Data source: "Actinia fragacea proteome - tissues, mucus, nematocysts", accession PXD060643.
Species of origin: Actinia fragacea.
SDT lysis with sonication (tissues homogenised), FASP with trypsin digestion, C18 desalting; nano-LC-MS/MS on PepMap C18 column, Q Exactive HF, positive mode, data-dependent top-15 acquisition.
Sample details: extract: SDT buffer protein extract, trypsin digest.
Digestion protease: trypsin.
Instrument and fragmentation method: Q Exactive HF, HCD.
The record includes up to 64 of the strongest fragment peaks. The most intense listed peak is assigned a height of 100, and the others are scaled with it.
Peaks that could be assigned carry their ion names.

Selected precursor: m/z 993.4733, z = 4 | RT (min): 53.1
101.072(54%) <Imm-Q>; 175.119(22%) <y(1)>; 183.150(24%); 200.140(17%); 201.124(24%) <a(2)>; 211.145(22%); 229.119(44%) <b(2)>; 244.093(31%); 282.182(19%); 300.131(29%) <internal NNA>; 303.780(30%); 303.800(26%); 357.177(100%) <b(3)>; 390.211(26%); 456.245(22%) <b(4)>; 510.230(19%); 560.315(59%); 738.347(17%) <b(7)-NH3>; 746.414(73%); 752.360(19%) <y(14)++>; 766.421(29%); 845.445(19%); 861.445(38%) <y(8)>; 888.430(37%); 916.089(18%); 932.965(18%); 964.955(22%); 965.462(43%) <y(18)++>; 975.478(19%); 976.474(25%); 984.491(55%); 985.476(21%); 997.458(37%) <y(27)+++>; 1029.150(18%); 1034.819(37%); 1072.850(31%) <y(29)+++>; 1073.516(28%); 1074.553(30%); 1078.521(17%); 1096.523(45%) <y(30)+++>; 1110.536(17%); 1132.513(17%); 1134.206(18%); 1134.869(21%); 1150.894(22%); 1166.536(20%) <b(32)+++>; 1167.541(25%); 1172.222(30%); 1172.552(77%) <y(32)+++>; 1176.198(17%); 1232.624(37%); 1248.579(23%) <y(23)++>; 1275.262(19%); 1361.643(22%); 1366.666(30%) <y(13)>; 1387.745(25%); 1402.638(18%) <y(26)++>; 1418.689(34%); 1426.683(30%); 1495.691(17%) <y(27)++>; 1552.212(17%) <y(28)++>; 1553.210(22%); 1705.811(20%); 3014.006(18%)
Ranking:
1. IDQVNNAIIWGNHSSTQYPDVN[Deamidated]HGTVTM[Oxidation]NGSEVSIR (prob. 0.70)
2. IDQVNNAIIWGN[Deamidated]HSSTQYPDVNHGTVTM[Oxidation]NGSEVSIR (prob. 0.05)
3. something unlisted (prob. 0.25)
Positional isomers that this scan does not fully resolve.